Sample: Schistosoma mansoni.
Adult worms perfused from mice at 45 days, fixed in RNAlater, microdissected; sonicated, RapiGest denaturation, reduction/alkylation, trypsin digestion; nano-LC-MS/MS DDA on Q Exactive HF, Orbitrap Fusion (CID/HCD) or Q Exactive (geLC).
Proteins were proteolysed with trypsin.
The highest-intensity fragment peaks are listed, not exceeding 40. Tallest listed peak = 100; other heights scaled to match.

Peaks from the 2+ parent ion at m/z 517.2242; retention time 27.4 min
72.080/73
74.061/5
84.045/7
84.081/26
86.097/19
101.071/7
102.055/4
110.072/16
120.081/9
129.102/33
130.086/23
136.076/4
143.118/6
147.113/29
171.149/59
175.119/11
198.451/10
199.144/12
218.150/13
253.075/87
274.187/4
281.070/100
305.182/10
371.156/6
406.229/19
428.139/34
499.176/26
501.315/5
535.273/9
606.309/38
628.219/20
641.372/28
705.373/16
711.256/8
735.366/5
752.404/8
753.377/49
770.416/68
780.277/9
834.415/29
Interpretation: C[Pyro-carbamidomethyl]HFAETSAK
Match confidence: favoured, 75%
Observed mass: 1032.434 Da
Fragment ions: {"Imm-T": 74.061, "Imm-E-H2O": 84.045, "Imm-K-NH3": 84.081, "Imm-E": 102.055, "Imm-H": 110.072, "Imm-F": 120.081, "y1-H2O": 129.102, "y1-NH3": 130.086, "y1": 147.113, "y2": 218.150, "a2": 253.075, "b2": 281.070, "y3": 305.182, "y4": 406.229, "b3": 428.139, "b4": 499.176, "y5": 535.273, "y6": 606.309, "b5": 628.219, "b6-H2O": 711.256, "y7-H2O": 735.366, "y7": 753.377}